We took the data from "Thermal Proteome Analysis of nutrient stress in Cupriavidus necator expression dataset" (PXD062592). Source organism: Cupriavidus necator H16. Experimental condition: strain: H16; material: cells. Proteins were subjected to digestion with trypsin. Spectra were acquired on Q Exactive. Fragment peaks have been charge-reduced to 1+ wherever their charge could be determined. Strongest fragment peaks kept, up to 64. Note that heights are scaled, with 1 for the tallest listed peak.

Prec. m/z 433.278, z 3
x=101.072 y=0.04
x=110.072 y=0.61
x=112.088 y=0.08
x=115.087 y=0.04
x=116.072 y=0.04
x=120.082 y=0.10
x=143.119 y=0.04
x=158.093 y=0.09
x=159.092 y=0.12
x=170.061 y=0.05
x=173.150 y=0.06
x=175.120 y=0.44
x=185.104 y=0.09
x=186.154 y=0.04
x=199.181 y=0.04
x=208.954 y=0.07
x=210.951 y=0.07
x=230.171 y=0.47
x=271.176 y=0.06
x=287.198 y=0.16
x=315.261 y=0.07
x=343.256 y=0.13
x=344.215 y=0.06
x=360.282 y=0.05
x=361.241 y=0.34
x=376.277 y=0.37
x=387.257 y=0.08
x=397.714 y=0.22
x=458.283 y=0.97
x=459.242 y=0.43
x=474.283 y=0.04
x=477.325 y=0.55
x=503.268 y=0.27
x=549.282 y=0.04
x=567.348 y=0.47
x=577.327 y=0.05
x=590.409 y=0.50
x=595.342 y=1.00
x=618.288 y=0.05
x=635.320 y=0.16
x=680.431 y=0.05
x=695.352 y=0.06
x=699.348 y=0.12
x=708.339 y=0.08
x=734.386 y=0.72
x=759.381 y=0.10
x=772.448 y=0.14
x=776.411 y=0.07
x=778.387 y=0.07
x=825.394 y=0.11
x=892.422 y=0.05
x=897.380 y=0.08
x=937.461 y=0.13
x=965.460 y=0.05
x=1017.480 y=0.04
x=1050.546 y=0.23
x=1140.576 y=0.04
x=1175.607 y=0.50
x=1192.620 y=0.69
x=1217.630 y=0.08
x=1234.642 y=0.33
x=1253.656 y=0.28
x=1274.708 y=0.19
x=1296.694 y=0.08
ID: (+229.16)-IDHILTK(+229.16) - 99%
Backbone bonds with an ion: 6 of 6; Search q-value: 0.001; Protein match: Class I SAM-dependent methyltransferase (H16_A2803, Q0K7Y9)
Assigned peaks:
x=101.072 y=0.04 "?"
x=110.072 y=0.61 "immonium H"
x=112.088 y=0.08 "?"
x=115.087 y=0.04 "?"
x=116.072 y=0.04 "?"
x=120.082 y=0.10 "?"
x=143.119 y=0.04 "?"
x=158.093 y=0.09 "?"
x=159.092 y=0.12 "?"
x=170.061 y=0.05 "?"
x=173.150 y=0.06 "?"
x=175.120 y=0.44 "?"
x=185.104 y=0.09 "?"
x=186.154 y=0.04 "?"
x=199.181 y=0.04 "?"
x=208.954 y=0.07 "?"
x=210.951 y=0.07 "?"
x=230.171 y=0.47 "whole tag"
x=271.176 y=0.06 "?"
x=287.198 y=0.16 "y3-17^2+"
x=315.261 y=0.07 "a1"
x=343.256 y=0.13 "b1"
x=344.215 y=0.06 "?"
x=360.282 y=0.05 "?"
x=361.241 y=0.34 "?"
x=376.277 y=0.37 "y1"
x=387.257 y=0.08 "?"
x=397.714 y=0.22 "?"
x=458.283 y=0.97 "b2"
x=459.242 y=0.43 "?"
x=474.283 y=0.04 "?"
x=477.325 y=0.55 "y2"
x=503.268 y=0.27 "?"
x=549.282 y=0.04 "?"
x=567.348 y=0.47 "a3"
x=577.327 y=0.05 "b3-18"
x=590.409 y=0.50 "y3"
x=595.342 y=1.00 "b3"
x=618.288 y=0.05 "?"
x=635.320 y=0.16 "?"
x=680.431 y=0.05 "?"
x=695.352 y=0.06 "?"
x=699.348 y=0.12 "?"
x=708.339 y=0.08 "?"
x=734.386 y=0.72 "?"
x=759.381 y=0.10 "?"
x=772.448 y=0.14 "?"
x=776.411 y=0.07 "?"
x=778.387 y=0.07 "?"
x=825.394 y=0.11 "?"
x=892.422 y=0.05 "?"
x=897.380 y=0.08 "?"
x=937.461 y=0.13 "?"
x=965.460 y=0.05 "?"
x=1017.480 y=0.04 "?"
x=1050.546 y=0.23 "?"
x=1140.576 y=0.04 "?"
x=1175.607 y=0.50 "?"
x=1192.620 y=0.69 "?"
x=1217.630 y=0.08 "?"
x=1234.642 y=0.33 "?"
x=1253.656 y=0.28 "?"
x=1274.708 y=0.19 "?"
x=1296.694 y=0.08 "?"